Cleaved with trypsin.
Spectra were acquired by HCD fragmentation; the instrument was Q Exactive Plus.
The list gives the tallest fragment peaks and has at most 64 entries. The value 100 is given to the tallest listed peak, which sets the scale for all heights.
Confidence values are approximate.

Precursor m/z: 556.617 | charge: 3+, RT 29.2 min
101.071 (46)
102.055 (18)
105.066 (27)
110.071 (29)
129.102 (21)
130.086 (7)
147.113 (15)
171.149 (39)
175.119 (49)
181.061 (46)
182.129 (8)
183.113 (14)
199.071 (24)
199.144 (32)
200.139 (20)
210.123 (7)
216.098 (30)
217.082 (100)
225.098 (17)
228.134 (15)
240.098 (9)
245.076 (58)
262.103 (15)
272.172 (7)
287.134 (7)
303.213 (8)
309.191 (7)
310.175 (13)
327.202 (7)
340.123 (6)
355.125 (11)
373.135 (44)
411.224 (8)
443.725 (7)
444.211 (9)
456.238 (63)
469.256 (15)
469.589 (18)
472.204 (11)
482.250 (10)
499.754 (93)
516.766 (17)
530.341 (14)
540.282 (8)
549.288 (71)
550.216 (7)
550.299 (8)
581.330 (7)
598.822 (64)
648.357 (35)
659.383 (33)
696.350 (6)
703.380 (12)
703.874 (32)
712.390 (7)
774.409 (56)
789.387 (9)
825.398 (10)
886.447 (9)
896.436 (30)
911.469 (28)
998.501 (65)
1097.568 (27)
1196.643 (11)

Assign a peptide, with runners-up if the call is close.
DEQVVVSHDENLKR - 99%

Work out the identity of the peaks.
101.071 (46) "Q immonium"
102.055 (18) "E immonium"
105.066 (27) "none"
110.071 (29) "H immonium"
129.102 (21) "none"
130.086 (7) "none"
147.113 (15) "none"
171.149 (39) "internal-VV-CO"
175.119 (49) "y1"
181.061 (46) "none"
182.129 (8) "none"
183.113 (14) "none"
199.071 (24) "none"
199.144 (32) "internal-VV"
200.139 (20) "y3-NH3²⁺"
210.123 (7) "none"
216.098 (30) "none"
217.082 (100) "a2"
225.098 (17) "internal-SH"
228.134 (15) "internal-QV"
240.098 (9) "none"
245.076 (58) "b2"
262.103 (15) "none"
272.172 (7) "none"
287.134 (7) "none"
303.213 (8) "y2"
309.191 (7) "none"
310.175 (13) "none"
327.202 (7) "internal-QVV"
340.123 (6) "internal-SHD"
355.125 (11) "b3-H2O"
373.135 (44) "b3"
411.224 (8) "none"
443.725 (7) "none"
444.211 (9) "a4"
456.238 (63) "y7²⁺"
469.256 (15) "none"
469.589 (18) "none"
472.204 (11) "b4"
482.250 (10) "none"
499.754 (93) "y8²⁺"
516.766 (17) "none"
530.341 (14) "y4"
540.282 (8) "y9-H2O²⁺"
549.288 (71) "y9²⁺"
550.216 (7) "none"
550.299 (8) "none"
581.330 (7) "none"
598.822 (64) "y10²⁺"
648.357 (35) "y11²⁺"
659.383 (33) "y5"
696.350 (6) "none"
703.380 (12) "y12-H2O²⁺"
703.874 (32) "y12-NH3²⁺"
712.390 (7) "y12²⁺"
774.409 (56) "y6"
789.387 (9) "none"
825.398 (10) "none"
886.447 (9) "none"
896.436 (30) "none"
911.469 (28) "y7"
998.501 (65) "y8"
1097.568 (27) "y9"
1196.643 (11) "y10"

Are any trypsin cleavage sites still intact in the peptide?
1 missed, following K13.

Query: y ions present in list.
y1, y2, y4, y5, y6, y7, y8, y9, y10, y11 and y12.

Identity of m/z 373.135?
The ion b3 accounts for m/z 373.135: the first 3 residues (DEQ), charge 1+.

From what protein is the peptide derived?
Lysophospholipase D GDPD1 (GDPD1, Q8N9F7), residues 80 to 93.